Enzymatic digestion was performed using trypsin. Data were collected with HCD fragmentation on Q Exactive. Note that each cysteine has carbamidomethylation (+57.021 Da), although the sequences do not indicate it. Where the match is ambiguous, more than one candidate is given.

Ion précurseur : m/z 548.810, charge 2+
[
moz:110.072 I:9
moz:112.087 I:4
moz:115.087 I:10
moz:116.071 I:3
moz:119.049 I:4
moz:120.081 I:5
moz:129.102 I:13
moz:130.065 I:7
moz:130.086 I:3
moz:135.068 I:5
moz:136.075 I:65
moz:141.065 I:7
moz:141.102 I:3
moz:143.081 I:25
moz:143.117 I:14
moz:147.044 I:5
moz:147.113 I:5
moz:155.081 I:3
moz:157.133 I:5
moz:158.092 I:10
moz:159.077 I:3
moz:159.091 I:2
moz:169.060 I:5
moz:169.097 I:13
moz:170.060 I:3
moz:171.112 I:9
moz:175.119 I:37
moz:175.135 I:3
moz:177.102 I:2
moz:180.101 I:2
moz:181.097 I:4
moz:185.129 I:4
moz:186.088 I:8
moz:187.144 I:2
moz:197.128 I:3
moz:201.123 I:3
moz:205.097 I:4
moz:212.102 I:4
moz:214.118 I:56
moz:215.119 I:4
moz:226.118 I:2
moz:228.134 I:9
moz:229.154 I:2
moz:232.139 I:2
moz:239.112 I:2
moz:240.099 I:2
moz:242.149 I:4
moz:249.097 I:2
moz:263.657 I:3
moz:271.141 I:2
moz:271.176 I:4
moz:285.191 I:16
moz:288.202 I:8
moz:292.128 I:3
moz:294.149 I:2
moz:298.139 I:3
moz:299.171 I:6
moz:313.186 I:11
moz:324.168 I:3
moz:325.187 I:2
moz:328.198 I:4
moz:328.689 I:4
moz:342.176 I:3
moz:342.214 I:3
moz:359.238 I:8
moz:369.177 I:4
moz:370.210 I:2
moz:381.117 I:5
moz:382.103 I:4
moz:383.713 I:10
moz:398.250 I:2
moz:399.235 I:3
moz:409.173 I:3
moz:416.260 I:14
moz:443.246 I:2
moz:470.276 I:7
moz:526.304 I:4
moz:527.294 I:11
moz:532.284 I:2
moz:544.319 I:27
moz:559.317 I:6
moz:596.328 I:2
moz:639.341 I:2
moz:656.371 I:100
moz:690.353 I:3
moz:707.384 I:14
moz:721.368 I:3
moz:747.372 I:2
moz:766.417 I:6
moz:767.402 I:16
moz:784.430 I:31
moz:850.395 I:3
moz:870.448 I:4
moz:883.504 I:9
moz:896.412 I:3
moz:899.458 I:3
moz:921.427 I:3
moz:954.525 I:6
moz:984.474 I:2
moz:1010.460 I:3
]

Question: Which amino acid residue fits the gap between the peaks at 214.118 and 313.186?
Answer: The distance between the peaks is 99.068, which fits the residue mass of valine (V), 99.068.

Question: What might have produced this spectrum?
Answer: AAAVQPAEALR (high, 99%)

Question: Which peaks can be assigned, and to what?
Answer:
| m/z | ion |
|---|---|
| 112.087 | imm(R-17) |
| 115.087 | a(2) |
| 141.102 | int PA-28 |
| 143.081 | b(2) |
| 143.117 | int AV-28 |
| 157.133 | int AL-28 |
| 158.092 | y(1)-17 |
| 169.097 | int PA |
| 171.112 | int AV |
| 175.119 | y(1) |
| 185.129 | int AL |
| 214.118 | b(3) |
| 215.119 | b(3)+i |
| 226.118 | int QP |
| 228.134 | int VQ |
| 242.149 | int AAV |
| 271.176 | y(2)-17 |
| 285.191 | a(4) |
| 288.202 | y(2) |
| 298.139 | int PAE |
| 299.171 | int AVQ |
| 313.186 | b(4) |
| 325.187 | int VQP |
| 328.689 | y(6)^2 |
| 342.214 | y(3)-17 |
| 359.238 | y(3) |
| 369.177 | int PAEA |
| 370.210 | int AAVQ |
| 383.713 | y(7)-18^2 |
| 470.276 | y(4)-18 |
| 559.317 | y(5) |
| 639.341 | y(6)-17 |
| 656.371 | y(6) |
| 766.417 | y(7)-18 |
| 767.402 | y(7)-17 |
| 784.430 | y(7) |
| 883.504 | y(8) |

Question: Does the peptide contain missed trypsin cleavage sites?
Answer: No, none.

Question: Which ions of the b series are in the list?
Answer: b2, b3 and b4.

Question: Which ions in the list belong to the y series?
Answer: y1, y2, y3, y5, y6, y7 and y8.

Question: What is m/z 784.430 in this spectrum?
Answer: The ion at m/z 784.430 is y(7), corresponding to the last 7 residues (QPAEALR), charge 1+.